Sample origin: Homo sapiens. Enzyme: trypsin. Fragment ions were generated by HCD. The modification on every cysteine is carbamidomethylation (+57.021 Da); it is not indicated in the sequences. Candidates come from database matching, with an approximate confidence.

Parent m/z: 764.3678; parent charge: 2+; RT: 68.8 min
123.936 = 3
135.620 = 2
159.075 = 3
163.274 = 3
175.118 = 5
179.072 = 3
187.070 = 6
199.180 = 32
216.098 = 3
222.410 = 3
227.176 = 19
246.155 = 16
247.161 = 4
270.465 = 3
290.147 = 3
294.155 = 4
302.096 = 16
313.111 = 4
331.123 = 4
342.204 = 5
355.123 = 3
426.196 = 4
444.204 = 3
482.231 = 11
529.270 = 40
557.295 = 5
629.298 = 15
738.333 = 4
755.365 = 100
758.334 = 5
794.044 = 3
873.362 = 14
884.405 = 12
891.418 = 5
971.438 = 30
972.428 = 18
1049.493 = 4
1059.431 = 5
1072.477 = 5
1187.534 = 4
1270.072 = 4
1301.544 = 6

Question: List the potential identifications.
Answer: ILDNTSEPQ(deam)PGEAR [99%]

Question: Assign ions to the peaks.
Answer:
y1	175.12
y2	246.16
y5	529.27
y7	755.37
y8	884.41
y9	971.44
y10	1072.48
y12	1301.54
b2	227.18
b3	342.20
b5	557.30
y7-NH3	738.33
a2	199.18
internal GE-CO	159.08
internal GE	187.07
internal NT	216.10
internal DNT-H2O	313.11
internal DNT	331.12
internal LDNT	444.20